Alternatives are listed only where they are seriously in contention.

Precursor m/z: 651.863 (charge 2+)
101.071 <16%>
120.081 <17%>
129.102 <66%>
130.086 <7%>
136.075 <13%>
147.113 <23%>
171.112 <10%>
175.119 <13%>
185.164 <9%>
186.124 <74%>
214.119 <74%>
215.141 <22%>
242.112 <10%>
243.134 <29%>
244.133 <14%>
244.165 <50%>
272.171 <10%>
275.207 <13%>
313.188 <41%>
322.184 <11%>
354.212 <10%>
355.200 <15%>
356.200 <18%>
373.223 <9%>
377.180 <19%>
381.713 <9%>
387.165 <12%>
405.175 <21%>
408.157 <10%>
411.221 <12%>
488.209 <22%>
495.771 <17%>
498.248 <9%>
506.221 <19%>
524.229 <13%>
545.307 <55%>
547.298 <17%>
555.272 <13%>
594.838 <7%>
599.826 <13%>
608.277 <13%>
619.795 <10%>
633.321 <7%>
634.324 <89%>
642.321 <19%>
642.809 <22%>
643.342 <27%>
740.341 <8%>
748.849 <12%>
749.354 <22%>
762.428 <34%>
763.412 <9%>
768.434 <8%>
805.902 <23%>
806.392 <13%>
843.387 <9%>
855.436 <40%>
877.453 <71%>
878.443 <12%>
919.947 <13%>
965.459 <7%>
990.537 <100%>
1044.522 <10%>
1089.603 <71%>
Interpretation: NVVLDKSFGAPR
Est. probability: 0.99
Other candidates: -
Molecular formula: C58H95N17O17 | Matched intensity: 49% | Bonds covered: 9 of 11 | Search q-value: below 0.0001 | Neutral mass: 1301.711 Da
What each peak is: immonium F = 120.081, y1 = 175.119, a2 = 186.124, b2 = 214.119, y2 = 272.171, b3 = 313.188, y7(2+) = 381.713, y9(2+) = 495.771, y10(2+) = 545.307, y5 = 547.298, y11(2+) = 594.838, y6 = 634.324, prec-NH3(2+) = 643.342, y7 = 762.428, y8 = 877.453, y9 = 990.537, y10 = 1089.603

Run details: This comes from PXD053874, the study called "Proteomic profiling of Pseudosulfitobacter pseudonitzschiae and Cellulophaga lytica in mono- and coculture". The study covers Cellulophaga lytica and Pseudosulfitobacter pseudonitzschiae. Sample conditions: material: cells from agar colonies; medium: RMAR agar (1.2% agar). Protein cleavage by trypsin. Spectra were acquired by HCD fragmentation; the instrument was Orbitrap Exploris 480.